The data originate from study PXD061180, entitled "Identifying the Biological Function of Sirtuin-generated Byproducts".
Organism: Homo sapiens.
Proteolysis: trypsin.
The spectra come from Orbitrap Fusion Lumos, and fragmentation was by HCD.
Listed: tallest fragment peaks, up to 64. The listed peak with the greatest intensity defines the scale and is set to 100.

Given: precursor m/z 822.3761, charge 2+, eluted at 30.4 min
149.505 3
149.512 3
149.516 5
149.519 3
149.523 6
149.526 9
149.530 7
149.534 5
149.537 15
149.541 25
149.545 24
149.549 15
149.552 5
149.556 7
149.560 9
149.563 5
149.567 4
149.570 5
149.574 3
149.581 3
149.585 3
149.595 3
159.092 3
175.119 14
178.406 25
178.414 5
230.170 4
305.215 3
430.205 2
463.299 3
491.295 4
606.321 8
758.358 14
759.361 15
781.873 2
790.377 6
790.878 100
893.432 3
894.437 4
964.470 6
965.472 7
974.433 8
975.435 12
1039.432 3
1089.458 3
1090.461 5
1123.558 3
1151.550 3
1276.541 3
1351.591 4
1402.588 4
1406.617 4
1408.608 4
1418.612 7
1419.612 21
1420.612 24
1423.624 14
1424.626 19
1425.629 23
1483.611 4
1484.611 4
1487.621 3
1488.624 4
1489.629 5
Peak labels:
| m/z | ion |
|---|---|
| 159.09 | W immonium |
| 175.12 | y1 |
| 305.22 | tag ion |
| 430.21 | y4-CH4SO |
| 463.30 | a1 |
| 491.30 | b1 |
| 606.32 | b2 |
| 758.36 | y7-CH4SO |
| 790.38 | precursor-CH4SO++ |
| 893.43 | b5 |
| 894.44 | b5 isotope |
| 964.47 | b6 |
| 974.43 | y9-CH4SO |
| 1089.46 | y10-CH4SO |
Proposed peptide: (+304.21)-WDTDAAWGM(+15.99)DR
Estimated confidence: 90%
Other possibilities: none close
Chemical formula: C65[13C]7H103N17[15N]2O23S
Bond coverage: 5 of 10
Protein's organism: Homo sapiens
Stretches of unproven order: T3-A5, W7-D10